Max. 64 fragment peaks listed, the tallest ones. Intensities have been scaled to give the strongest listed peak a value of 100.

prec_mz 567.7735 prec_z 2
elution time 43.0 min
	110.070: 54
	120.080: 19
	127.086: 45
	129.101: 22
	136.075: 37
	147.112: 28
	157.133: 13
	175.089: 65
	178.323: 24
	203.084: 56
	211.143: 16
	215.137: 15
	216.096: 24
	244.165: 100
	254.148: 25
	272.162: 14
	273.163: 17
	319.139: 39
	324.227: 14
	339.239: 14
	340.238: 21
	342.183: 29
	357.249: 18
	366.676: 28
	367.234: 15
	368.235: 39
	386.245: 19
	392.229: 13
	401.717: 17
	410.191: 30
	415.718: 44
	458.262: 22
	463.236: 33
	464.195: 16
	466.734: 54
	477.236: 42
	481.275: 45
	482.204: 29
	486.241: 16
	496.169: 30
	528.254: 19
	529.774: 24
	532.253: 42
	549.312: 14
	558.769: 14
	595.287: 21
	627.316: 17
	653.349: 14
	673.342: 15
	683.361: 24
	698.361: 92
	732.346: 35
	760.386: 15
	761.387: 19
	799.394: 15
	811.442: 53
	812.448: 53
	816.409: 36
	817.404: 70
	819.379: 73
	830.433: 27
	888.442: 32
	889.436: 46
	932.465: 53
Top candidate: AMLSHIYHY
Posterior probability: 99%
Formula: C53H75N13O13S
Calculated mass: 1133.5328 Da
Intensity explained: 36%
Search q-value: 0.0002
Protein match: Eukaryotic translation initiation factor 3 subunit C (NIP1, A0A511KBN6)
Protein positions: 553-561
Taxon: Rhodotorula toruloides
Precursor neutral mass: 1133.532 Da
Termini: one end was not made by the enzyme
Stretches of unproven order: none
Fragment matches:
* 819.38 = y6
* 175.09 = a2
* 203.08 = b2
* 466.73 = y7^2
* 110.07 = Imm-H
* 932.47 = y7
* 477.24 = b8^2
* 532.25 = y8^2
* 319.14 = y2
* 136.08 = Imm-Y
* 816.41 = b7
* 732.35 = y5
* 410.19 = y6^2
* 482.20 = y3
* 366.68 = y5^2
* 595.29 = y4
* 464.20 = y3-H2O
* 653.35 = b6
* 558.77 = p-H2O^2

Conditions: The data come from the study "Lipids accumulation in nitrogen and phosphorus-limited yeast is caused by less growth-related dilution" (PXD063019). Species in the dataset: Yarrowia lipolytica and Rhodotorula toruloides. The protease here was trypsin. Fragmentation by HCD.